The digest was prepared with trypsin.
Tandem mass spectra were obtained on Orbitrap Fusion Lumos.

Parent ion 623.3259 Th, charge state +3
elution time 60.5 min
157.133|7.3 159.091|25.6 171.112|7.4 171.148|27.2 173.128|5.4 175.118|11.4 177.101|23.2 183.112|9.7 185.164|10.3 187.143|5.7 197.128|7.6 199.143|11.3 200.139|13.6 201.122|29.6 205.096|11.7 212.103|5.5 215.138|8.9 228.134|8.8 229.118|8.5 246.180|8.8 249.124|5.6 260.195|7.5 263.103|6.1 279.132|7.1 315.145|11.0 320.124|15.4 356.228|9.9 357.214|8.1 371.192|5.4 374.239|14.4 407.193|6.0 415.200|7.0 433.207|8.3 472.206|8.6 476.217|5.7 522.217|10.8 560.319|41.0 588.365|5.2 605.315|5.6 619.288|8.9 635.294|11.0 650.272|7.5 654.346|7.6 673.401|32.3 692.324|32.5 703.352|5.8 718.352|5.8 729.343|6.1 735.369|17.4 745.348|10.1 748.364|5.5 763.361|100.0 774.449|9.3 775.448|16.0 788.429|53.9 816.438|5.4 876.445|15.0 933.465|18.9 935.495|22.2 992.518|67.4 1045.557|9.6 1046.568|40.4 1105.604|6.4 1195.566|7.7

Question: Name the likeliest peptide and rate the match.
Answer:
#1 KYDDIGAIGFDLWQVK: 0.99

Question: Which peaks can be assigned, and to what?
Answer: 763.36: b7+, 992.52: y8+, 788.43: y6+, 560.32: y4+, 692.32: b6+, 673.40: y5+, 201.12: internal-DI-CO, 159.09: imm W, 177.10: internal-GF-CO, 935.50: y7+, 933.47: b9+, 735.37: a7+, 320.12: internal-GFD, 876.45: b8+, 374.24: y3+, 200.14: internal-QV-CO, 205.10: internal-GF, 315.15: internal-WQ, 522.22: b4+, 745.35: b7-H2O+, 356.23: y3-H2O+, 246.18: y2+, 228.13: internal-QV, 229.12: internal-DI, 433.21: internal-IGFD, 357.21: y3-NH3+, 1195.57: b11+, 171.11: internal-IG, 415.20: internal-DLW, 1105.60: y9+, 263.10: internal-FD, 407.19: b3+